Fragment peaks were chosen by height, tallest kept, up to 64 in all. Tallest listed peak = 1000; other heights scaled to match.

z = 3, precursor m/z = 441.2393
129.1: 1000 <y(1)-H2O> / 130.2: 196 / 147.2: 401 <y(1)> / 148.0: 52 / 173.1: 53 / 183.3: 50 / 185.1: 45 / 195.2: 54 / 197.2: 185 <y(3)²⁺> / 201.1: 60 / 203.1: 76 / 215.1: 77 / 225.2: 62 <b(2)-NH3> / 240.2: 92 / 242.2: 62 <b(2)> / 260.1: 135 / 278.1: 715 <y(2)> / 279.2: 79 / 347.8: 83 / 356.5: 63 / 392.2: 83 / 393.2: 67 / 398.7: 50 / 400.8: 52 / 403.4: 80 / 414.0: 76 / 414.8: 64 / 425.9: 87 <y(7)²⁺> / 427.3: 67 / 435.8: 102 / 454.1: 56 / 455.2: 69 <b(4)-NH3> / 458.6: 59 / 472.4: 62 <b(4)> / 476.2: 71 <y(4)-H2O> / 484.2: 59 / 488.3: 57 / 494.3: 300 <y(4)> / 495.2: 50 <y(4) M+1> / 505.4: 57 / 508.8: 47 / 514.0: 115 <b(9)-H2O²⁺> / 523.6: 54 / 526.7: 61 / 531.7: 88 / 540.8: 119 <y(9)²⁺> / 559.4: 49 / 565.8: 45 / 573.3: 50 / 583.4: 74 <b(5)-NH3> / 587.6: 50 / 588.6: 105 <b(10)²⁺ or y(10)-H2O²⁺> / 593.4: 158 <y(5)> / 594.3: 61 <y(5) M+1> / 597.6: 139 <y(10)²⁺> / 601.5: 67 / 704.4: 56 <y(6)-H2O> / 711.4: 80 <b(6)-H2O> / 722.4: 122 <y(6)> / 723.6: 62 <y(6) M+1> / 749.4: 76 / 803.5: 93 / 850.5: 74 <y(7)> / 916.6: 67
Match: KLTEKEVTDMK
Match probability: 99%
Chemical formula: C56H100N14O20S
Error: +0.1 ppm
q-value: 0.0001
Neutral mass: 1320.696 Da

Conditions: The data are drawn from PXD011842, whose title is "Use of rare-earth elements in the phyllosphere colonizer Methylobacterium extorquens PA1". The origin of the sample is Methylorubrum extorquens PA1. Sample details: strain: PA1; material: bacterial cells; setting: in planta (Arabidopsis thaliana phyllosphere). Cleavage enzyme: trypsin. Instrument: Orbitrap Fusion (fragmentation by HCD). The fragment scans are low resolution (about ±0.5 m/z).